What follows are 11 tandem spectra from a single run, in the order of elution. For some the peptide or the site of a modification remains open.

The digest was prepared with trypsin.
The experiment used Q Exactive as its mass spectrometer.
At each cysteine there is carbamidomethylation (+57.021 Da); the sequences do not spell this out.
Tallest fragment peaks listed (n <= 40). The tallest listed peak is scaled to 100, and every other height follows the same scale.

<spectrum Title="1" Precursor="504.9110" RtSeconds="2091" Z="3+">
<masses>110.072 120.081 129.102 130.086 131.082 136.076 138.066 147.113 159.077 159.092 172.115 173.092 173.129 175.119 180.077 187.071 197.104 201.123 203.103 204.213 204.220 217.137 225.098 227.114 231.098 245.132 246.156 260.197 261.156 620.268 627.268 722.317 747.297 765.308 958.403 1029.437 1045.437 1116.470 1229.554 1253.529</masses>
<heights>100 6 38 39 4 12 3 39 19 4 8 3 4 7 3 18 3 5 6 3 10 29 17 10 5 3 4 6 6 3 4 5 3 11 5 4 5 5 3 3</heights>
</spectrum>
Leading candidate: HSAEGNWRDEAIK (good, 90%)
Theoretical neutral mass: 1511.7117 Da | Neutral mass: 1511.711 Da | Residues the ladder does not order: H1-S2, A3-A11
Peak identities: y1 147.113 | y2 260.197 | b2 225.098 | b11 1253.529 | b11^2 627.268 | y1-H2O 129.102 | y1-NH3 130.086 | a2 197.104 | int. SA-CO 131.082 | int. SA 159.077 | int. EG 187.071 | imm(H) 110.072 | imm(W) 159.092

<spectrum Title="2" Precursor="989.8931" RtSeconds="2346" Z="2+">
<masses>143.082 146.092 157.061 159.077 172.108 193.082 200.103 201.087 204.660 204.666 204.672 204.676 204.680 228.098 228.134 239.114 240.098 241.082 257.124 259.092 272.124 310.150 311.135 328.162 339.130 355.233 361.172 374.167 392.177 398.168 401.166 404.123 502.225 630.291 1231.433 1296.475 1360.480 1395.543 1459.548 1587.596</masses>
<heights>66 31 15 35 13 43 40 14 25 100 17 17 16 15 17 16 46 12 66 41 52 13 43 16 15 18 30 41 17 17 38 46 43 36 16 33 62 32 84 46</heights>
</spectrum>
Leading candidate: AAEEMM[Oxidation]NDAHDEVQQASS (fair, 70%); or AAEEM[Oxidation]MNDAHDEVQQASS (speculative, 20%)
Neutral mass: 1977.772 Da
Peak identities (top candidate): y2 193.082 | y4 392.177 | b2 143.082 | b3 272.124 | b4 401.166 | b11 1231.433 | b12 1360.480 | b13 1459.548 | b14 1587.596 | y4-H2O 374.167 | y5-H2O 502.225 | b12-CH4SO 1296.475 | b13-CH4SO 1395.543 | int. QQA 328.162

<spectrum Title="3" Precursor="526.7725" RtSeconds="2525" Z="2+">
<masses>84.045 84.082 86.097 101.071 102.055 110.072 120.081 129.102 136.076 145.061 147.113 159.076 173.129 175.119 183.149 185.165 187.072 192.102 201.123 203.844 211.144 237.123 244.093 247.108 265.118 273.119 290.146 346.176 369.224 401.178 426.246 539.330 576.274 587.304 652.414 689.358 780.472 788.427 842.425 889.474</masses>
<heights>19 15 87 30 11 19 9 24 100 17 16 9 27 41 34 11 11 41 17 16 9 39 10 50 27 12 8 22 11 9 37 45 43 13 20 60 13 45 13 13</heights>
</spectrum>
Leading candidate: YTVLNTADR (firm, 99%)
Theoretical neutral mass: 1051.5298 Da | Neutral mass: 1051.530 Da | Residues the ladder does not order: N5-A7
Peak identities: y1 175.119 | y2 290.146 | y5 576.274 | y6 689.358 | y7 788.427 | y8 889.474 | b2 265.118 | y2-NH3 273.119 | b2-H2O 247.108 | b3-H2O 346.176 | a2 237.123 | int. AD-CO 159.076 | int. TV-CO 173.129 | int. AD 187.072 | int. TV 201.123 | imm(L/I) 86.097 | imm(Y) 136.076

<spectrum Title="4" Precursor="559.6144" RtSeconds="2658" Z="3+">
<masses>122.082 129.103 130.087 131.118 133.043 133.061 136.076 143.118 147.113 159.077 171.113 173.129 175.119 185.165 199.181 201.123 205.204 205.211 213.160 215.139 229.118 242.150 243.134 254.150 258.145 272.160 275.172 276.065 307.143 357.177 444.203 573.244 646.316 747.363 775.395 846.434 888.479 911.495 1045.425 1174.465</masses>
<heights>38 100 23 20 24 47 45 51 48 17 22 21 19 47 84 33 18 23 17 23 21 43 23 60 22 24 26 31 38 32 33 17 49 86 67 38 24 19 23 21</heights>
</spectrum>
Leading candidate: LSNQCSVIGSQVEQK (good, 90%)
Theoretical neutral mass: 1675.8199 Da | Neutral mass: 1675.821 Da | Residues the ladder does not order: L1-S2, N3-V7, G9-E13
Peak identities: y1 147.113 | y2 275.172 | y7 775.395 | y8 888.479 | b2 201.123 | y1-H2O 129.103 | y1-NH3 130.087 | y2-NH3 258.145 | a2 173.129 | imm(C(cam)) 133.043

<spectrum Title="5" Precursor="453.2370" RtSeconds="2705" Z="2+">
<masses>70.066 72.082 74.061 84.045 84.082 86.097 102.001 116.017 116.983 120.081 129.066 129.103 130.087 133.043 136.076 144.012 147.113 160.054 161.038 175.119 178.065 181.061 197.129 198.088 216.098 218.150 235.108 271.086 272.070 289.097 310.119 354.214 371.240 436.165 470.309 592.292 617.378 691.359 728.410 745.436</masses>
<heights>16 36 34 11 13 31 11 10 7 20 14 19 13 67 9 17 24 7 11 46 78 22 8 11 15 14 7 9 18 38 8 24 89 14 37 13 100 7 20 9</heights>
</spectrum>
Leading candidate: CQFVPVR (firm, 99%)
Theoretical neutral mass: 904.4589 Da | Neutral mass: 904.459 Da | Residues the ladder does not order: P5-V6
Peak identities: y1 175.119 | y3 371.240 | y4 470.309 | y5 617.378 | y6 745.436 | b2 289.097 | b3 436.165 | y3-NH3 354.214 | y6-NH3 728.410 | b2-H2O 271.086 | b2-NH3 272.070 | a1 133.043 | int. VP 197.129 | imm(P) 70.066 | imm(V) 72.082 | imm(Q-NH3) 84.045 | imm(F) 120.081

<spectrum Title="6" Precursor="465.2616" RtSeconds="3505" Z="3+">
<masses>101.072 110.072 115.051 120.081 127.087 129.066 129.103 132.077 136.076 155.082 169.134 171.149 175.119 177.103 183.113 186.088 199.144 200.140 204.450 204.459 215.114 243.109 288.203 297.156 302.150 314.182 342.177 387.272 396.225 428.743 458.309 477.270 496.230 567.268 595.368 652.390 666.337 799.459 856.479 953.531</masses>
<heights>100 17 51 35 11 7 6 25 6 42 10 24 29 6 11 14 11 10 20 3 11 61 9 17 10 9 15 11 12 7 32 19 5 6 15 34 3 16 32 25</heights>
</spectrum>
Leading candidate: GGQVVPGFGHAVLR (firm, 99%)
Theoretical neutral mass: 1392.7626 Da | Neutral mass: 1392.763 Da | Residues the ladder does not order: none
Peak identities: y1 175.119 | y2 288.203 | y3 387.272 | y4 458.309 | y5 595.368 | y6 652.390 | y7 799.459 | y8 856.479 | y8^2 428.743 | y9 953.531 | y9^2 477.270 | b2 115.051 | b3 243.109 | b4 342.177 | a3 215.114 | a4 314.182 | int. PG-CO 127.087 | int. PG 155.082 | int. VV-CO 171.149 | int. GQ 186.088 | int. VV 199.144 | int. PGF 302.150 | int. PGFGH 496.230 | int. PGFGHA 567.268 | imm(Q) 101.072 | imm(H) 110.072 | imm(F) 120.081

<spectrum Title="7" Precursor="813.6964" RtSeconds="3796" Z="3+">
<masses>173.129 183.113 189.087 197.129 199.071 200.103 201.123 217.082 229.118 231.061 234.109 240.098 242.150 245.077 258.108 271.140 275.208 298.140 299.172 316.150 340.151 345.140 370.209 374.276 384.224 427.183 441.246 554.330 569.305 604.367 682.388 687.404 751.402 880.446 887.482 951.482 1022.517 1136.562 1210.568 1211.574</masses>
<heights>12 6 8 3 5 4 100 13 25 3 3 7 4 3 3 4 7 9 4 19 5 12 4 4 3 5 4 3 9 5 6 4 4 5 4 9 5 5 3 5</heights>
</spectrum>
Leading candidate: DLSEQLDDEEENAAEM[Oxidation]TEVKK (firm, 99%)
Theoretical neutral mass: 2438.0643 Da | Neutral mass: 2438.067 Da | Residues the ladder does not order: D1-L2, E4-E11, T17-E18
Peak identities: y2 275.208 | y3 374.276 | y5 604.367 | y6 751.402 | y7 880.446 | y8 951.482 | y9 1022.517 | y10 1136.562 | b2 229.118 | b3 316.150 | y6-CH4SO 687.404 | y8-CH4SO 887.482 | b3-H2O 298.140 | b4-H2O 427.183 | a2 201.123 | int. SE-CO 189.087 | int. SE-H2O 199.071 | int. SE 217.082 | int. DD 231.061 | int. EQ-H2O 240.098 | int. QL 242.150 | int. DE 245.077 | int. EQ 258.108 | int. SEQ 345.140

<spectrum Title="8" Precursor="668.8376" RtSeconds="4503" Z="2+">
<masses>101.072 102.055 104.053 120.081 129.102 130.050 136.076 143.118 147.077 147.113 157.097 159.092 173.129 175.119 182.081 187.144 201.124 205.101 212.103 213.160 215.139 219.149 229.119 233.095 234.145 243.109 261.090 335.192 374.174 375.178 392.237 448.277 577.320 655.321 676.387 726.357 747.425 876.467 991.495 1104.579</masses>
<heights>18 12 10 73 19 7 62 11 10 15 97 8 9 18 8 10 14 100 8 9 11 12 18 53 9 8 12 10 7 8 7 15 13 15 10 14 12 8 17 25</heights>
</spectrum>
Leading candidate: TMLDEAVELTSK (firm, 99%)
Theoretical neutral mass: 1335.6592 Da | Neutral mass: 1335.661 Da | Residues the ladder does not order: T1-M2
Peak identities: y1 147.113 | y2 234.145 | y3 335.192 | y4 448.277 | y5 577.320 | y6 676.387 | y7 747.425 | y8 876.467 | y9 991.495 | y10 1104.579 | b2 233.095 | y1-H2O 129.102 | a2 205.101 | imm(E) 102.055 | imm(M) 104.053

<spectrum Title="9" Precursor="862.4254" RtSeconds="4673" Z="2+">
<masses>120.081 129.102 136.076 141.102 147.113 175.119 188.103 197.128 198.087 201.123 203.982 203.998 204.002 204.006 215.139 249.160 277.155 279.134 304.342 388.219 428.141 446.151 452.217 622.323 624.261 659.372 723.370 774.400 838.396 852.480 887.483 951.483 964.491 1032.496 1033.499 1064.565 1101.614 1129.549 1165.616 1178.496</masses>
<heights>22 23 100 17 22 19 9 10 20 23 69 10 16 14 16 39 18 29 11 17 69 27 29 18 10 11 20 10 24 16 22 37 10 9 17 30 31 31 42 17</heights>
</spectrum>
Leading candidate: DDNTLTILDTGIGM[Oxidation]TK (firm, 99%)
Theoretical neutral mass: 1722.8346 Da | Neutral mass: 1722.836 Da | Residues the ladder does not order: D1-T4, G11-I12, G13-T15
Peak identities: y1 147.113 | y4 452.217 | y6 622.323 | y7 723.370 | y8 838.396 | y9 951.483 | y10 1064.565 | y11 1165.616 | b4 446.151 | y1-H2O 129.102 | y4-CH4SO 388.219 | y7-CH4SO 659.372 | y8-CH4SO 774.400 | y9-CH4SO 887.483 | y11-CH4SO 1101.614 | b4-H2O 428.141

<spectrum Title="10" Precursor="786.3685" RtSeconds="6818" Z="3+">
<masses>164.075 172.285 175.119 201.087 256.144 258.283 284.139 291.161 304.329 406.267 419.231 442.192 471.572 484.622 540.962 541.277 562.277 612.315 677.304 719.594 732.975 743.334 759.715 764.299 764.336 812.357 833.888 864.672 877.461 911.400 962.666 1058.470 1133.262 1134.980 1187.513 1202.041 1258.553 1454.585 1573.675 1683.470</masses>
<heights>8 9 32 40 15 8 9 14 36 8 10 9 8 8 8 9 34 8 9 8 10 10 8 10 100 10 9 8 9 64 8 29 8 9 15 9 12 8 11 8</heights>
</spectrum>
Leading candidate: GLPWSATAESVAEFFSDCNIR (firm, 99%)
Theoretical neutral mass: 2356.0794 Da | Neutral mass: 2356.084 Da | Residues the ladder does not order: G1-S5, T7-V11, C18-I20
Peak identities: y1 175.119 | y4 562.277 | y5 677.304 | y6 764.336 | y7 911.400 | y8 1058.470 | y9 1187.513 | y10 1258.553 | b5 541.277 | b6 612.315 | int. AE 201.087 | int. PW-CO 256.144 | int. PW 284.139

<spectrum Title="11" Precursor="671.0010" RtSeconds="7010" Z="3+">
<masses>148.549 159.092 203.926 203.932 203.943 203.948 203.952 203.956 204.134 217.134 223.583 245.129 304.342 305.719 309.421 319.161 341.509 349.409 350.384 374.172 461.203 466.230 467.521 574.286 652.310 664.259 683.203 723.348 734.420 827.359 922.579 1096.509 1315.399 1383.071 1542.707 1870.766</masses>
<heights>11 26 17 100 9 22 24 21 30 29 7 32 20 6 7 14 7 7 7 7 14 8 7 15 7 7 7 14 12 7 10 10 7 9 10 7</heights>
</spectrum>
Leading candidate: LPYAEIVEPFEAWFDGK (good, 90%)
Theoretical neutral mass: 2009.9775 Da | Neutral mass: 2009.981 Da | Residues the ladder does not order: L1-E5, I6-E8, P9-E11, G16-K17
Peak identities: y2 204.134 | y3 319.161 | y4 466.230 | y5 652.310 | y6 723.348 | y9 1096.509 | b5 574.286 | int. EPF 374.172 | int. PYAE 461.203 | imm(W) 159.092